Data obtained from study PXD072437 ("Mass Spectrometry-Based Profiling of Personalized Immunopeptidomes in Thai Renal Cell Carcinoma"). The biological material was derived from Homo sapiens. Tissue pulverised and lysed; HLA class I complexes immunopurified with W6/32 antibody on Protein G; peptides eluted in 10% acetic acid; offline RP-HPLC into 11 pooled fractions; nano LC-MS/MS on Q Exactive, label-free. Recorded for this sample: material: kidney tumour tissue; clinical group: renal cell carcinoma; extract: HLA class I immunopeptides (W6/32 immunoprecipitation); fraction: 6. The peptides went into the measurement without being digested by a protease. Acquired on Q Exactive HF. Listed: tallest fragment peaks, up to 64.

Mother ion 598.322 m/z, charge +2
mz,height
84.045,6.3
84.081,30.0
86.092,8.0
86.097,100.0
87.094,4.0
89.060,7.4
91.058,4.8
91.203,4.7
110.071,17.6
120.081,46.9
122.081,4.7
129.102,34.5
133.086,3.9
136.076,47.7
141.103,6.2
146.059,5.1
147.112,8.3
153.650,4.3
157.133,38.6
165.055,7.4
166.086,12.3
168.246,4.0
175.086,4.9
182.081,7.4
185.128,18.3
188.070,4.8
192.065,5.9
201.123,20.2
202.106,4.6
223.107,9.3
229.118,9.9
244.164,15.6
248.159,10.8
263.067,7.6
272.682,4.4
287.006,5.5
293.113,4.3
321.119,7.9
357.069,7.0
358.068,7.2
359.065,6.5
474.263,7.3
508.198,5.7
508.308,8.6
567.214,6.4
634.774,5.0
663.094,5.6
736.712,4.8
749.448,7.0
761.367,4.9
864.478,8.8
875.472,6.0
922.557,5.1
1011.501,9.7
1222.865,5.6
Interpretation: AIM[Oxidation]DAGIFITK
Match probability: 0.99
Modified residues: oxidation on M3
Molecular formula: C54H90N12O16S
Share of listed intensity explained: 49%
Source protein: Phosphatidylinositol-3,5-bisphosphate 3-phosphatase MTMR8 (MTMR8, Q96EF0)
Residues: 315-325
Species: Homo sapiens
Neutral mass: 1194.629 Da
Order not shown by the fragments: A1-I2, A5-I7, F8-I9
Identified fragments: 147.112: y1+ | 248.159: y2+ | 508.308: y4+ | 749.448: y7+ | 864.478: y8+ | 1011.501: y9+ | 185.128: b2+ | 129.102: y1-H2O+ | 157.133: a2+ | 84.081: imm(K-NH3) | 86.097: imm(L/I) | 120.081: imm(F)